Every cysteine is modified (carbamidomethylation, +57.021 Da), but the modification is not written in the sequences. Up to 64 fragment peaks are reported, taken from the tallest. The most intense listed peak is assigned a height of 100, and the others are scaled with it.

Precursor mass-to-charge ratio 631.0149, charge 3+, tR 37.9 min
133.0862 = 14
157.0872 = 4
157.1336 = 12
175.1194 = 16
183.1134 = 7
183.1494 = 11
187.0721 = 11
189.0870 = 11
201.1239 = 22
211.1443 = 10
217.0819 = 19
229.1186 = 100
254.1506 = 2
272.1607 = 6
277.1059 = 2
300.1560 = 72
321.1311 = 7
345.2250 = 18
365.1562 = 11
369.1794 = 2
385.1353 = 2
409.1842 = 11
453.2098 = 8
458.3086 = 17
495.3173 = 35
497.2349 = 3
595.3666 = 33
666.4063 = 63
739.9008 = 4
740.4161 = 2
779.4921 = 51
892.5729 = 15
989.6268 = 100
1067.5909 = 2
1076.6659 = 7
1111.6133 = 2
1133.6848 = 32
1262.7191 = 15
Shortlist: {"IDALSEEGSPLLAHLGIR": "99%"}
Precursor mass error: +0.9 ppm
Intensity explained: 88%
Cleavages seen: 14 of 17
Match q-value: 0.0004
Protein: DNAJ domain protein (LMXM_24_0520, E9AWP2)
Position in protein: 201-218
Species: Leishmania mexicana
Observed mass: 1890.023 Da
What each peak is: 175.12 (y1), 345.23 (y3), 458.31 (y4), 595.37 (y5), 666.41 (y6), 779.49 (y7), 892.57 (y8), 989.63 (y9), 495.32 (y9++), 1076.67 (y10), 1133.68 (y11), 1262.72 (y12), 739.90 (y14++), 229.12 (b2), 300.16 (b3), 201.12 (a2), 272.16 (a3), 183.15 (internal PL-CO), 187.07 (internal DA), 189.09 (internal SE-CO), 211.14 (internal PL), 217.08 (internal SE)

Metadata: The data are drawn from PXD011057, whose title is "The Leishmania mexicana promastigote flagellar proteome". The sample comes from Leishmania mexicana MHOM/GT/2001/U1103. The study defines the protein composition of the Leishmania mexicana promastigote flagellum. Promastigotes were deflagellated by calcium shock and mechanical shearing; isolated flagella and deflagellated cell bodies were each split into detergent-soluble and detergent-insoluble fractions, and the four fractions were compared by label-free spectral index quantitation (SINQ) to find proteins enriched in each. Sample details: run type: fraction series; time: promastigote stage; material: deflagellated cell bodies; extract: detergent-soluble (1% octylglucoside supernatant); fraction: gel slice 3. Enzymatic digestion was performed using trypsin. Instrument used: Q Exactive.